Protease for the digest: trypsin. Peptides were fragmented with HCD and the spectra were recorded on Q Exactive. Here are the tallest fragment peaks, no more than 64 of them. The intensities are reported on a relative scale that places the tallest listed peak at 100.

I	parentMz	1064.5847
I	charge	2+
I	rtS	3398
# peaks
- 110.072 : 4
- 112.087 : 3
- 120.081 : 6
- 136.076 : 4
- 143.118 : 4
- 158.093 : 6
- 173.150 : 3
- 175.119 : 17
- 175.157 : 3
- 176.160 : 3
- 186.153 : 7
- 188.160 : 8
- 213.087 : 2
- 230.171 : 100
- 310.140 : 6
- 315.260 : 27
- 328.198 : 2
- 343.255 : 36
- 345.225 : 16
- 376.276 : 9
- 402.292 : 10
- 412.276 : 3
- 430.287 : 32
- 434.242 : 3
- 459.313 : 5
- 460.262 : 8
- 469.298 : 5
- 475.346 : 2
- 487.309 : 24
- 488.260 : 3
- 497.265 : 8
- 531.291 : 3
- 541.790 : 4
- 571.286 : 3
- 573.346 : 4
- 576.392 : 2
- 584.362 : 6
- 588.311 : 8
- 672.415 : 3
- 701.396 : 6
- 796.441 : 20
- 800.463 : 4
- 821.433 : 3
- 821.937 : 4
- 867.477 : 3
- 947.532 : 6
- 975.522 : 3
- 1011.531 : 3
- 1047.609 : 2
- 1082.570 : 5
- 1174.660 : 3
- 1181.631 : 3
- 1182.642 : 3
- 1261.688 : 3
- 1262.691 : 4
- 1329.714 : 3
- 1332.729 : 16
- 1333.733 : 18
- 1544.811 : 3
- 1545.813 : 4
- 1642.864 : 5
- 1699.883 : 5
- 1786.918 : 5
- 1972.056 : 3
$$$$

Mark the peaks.
m/z 175.119: y1
m/z 345.225: y3
m/z 531.291: y5
m/z 588.311: y6
m/z 701.396: y7
m/z 800.463: y8
m/z 947.532: y9
m/z 1174.660: y12
m/z 1261.688: y13
m/z 1332.729: y14
m/z 1544.811: y16
m/z 821.433: y17++
m/z 343.255: b1
m/z 430.287: b2
m/z 487.309: b3
m/z 584.362: b4
m/z 796.441: b6
m/z 867.477: b7
m/z 1011.531: b9
m/z 1082.570: b10
m/z 1181.631: b11
m/z 158.093: y1-NH3
m/z 328.198: y3-NH3
m/z 571.286: y6-NH3
m/z 412.276: b2-H2O
m/z 469.298: b3-H2O
m/z 315.260: a1
m/z 402.292: a2
m/z 459.313: a3
m/z 213.087: int. PD
m/z 310.140: int. PPD
m/z 112.087: immonium R-NH3
m/z 120.081: immonium F
m/z 230.171: cleaved tag
m/z 821.937: y17++ isotope
m/z 1182.642: b11 isotope
m/z 1262.691: y13 isotope
m/z 1333.733: y14 isotope
m/z 1545.813: y16 isotope

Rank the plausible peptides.
[TMT6plex]-LSGPPDASGAVFVLGGEGLR (high)

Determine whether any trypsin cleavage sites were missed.
It has none.